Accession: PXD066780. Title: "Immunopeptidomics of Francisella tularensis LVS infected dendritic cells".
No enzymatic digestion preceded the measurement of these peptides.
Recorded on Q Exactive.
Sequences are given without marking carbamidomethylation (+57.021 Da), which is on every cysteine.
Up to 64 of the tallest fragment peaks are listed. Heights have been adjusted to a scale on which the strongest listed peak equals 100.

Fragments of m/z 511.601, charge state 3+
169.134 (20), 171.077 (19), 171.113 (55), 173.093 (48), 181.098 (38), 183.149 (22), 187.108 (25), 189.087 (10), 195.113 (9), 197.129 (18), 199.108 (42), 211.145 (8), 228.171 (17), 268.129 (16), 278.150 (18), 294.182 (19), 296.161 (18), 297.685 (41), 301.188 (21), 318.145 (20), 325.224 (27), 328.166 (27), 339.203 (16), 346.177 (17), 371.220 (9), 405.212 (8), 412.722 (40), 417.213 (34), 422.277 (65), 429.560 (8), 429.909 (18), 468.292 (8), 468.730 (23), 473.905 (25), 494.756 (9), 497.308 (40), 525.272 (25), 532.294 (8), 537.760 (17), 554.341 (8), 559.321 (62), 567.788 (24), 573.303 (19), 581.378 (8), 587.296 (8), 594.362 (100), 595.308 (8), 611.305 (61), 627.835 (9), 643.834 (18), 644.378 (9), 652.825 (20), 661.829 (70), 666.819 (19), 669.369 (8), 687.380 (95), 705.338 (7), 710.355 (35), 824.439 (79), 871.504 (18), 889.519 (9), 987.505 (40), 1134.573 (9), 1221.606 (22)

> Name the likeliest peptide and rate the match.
{"IPTSFYHQGRVID": 0.99}

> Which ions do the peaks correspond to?
a(2) = 183.149 | b(2) = 211.145 | b(3)-18 = 294.182 | y(7)^2 = 412.722 | y(12)^3 = 473.905 | y(5) = 559.321 | y(9)^2 = 567.788 | y(10)^2 = 611.305 | b(11)^2 = 643.834 | y(11)-18^2 = 652.825 | y(11)^2 = 661.829 | y(6)-18 = 669.369 | y(6) = 687.380 | y(12)^2 = 710.355 | y(7) = 824.439 | y(8) = 987.505 | y(9) = 1134.573 | y(10) = 1221.606